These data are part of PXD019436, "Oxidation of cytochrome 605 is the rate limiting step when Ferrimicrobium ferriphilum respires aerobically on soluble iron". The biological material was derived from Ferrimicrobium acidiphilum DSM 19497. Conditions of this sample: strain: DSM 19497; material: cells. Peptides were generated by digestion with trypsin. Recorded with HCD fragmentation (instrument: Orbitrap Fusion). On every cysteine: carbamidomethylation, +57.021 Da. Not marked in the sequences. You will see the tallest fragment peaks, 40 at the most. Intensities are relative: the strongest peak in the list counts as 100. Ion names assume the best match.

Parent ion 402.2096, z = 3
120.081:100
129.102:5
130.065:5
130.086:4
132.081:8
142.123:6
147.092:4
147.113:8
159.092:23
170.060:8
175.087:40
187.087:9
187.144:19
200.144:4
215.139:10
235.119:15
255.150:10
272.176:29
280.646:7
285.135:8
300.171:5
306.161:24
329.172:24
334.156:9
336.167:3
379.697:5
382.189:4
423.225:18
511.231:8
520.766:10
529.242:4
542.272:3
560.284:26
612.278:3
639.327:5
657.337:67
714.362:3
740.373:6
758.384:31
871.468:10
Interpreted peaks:
imm. F: 120.081
y5: 657.337
y6: 758.384
int WI-CO: 272.176
y4: 560.284
y5^2+: 329.172
a2: 306.161
imm. W: 159.092
int IT-CO: 187.144
y3: 423.225
int PH: 235.119
int IT: 215.139
y7: 871.468
y8-NH3^2+: 520.766
b2: 334.156
int PHFE: 511.231
int HF: 285.135
y1: 147.113
y4^2+: 280.646
y6-H2O: 740.373
int WI: 300.171
y1-H2O: 129.102
y5-H2O: 639.327
y6^2+: 379.697
int PHF: 382.189
y1-NH3: 130.086
int TPH: 336.167
y4-H2O: 542.272
Match: FWITPHFEK - near certain
Mods: none; Chemical formula: C61H81N13O13; From protein: Spermatogenesis-associated protein 20-like TRX domain-containing protein (FEAC_24480, A0A0D8FU97); Location: 268-276; Taxon: Ferrimicrobium acidiphilum